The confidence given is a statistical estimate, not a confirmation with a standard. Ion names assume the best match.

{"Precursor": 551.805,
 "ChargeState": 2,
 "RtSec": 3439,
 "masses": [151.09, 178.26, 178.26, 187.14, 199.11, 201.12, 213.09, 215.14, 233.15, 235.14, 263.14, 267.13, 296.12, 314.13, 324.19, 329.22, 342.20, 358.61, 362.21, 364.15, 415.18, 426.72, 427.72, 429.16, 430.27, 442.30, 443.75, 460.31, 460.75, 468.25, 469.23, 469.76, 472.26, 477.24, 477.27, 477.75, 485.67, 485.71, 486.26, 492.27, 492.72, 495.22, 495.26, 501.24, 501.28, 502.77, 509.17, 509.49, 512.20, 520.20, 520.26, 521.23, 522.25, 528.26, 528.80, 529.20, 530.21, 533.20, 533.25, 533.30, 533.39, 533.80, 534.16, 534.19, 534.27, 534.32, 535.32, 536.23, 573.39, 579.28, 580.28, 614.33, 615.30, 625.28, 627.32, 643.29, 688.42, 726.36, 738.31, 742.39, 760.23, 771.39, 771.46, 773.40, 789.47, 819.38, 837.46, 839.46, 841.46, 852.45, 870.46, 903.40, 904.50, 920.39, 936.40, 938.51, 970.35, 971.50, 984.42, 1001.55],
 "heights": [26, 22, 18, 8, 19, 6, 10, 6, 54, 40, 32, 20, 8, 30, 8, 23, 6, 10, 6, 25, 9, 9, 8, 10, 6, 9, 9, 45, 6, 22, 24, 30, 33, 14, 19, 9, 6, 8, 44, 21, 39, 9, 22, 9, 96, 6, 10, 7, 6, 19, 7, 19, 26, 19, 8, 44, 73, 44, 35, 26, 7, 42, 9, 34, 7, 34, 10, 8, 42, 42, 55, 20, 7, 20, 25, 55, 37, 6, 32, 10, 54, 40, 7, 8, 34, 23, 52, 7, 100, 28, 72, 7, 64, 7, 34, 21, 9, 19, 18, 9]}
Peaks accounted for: 233.15 (y2), 460.31 (y4), 573.39 (y5), 688.42 (y6), 789.47 (y7), 904.50 (y8), 1001.55 (y9), 501.28 (y9 2+), 199.11 (b2), 314.13 (b3), 415.18 (b4), 530.21 (b5), 643.29 (b6), 771.39 (b7), 870.46 (b8), 971.50 (b9), 486.26 (b9 2+), 215.14 (y2-H2O), 442.30 (y4-H2O), 771.46 (y7-H2O), 443.75 (y8-H2O 2+), 492.27 (y9-H2O 2+), 296.12 (b3-H2O), 512.20 (b5-H2O), 625.28 (b6-H2O), 852.45 (b8-H2O), 426.72 (b8-H2O 2+), 615.30 (a6), 329.22 (int(KVT)), 429.16 (int(PDTD))
Suggested sequence: TPDTDIKVTL
Probability correct: 99%
Theoretical neutral mass: 1101.5918 Da | Source protein: Nck-associated protein 1-like (NCKAP1L, P55160) | Protein positions: 948-957 | Organism: Homo sapiens | Observed mass: 1101.595 Da
Probable second peptide in the scan: VYVQHPITF (2+), giving 263.14 (b2), 267.13 (y2), 362.21 (b3), 477.27 (y4), 614.33 (y5), 627.32 (b5), 742.39 (y6), 837.46 (b7), 841.46 (y7), 938.51 (b8)

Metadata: organism=Homo sapiens. Experimental condition: material: brain tumor tissue; clinical group: medulloblastoma; extract: HLA class I immunoprecipitation (W6/32). These peptides were analyzed without prior protease digestion. Acquired on Orbitrap Fusion Lumos with CID.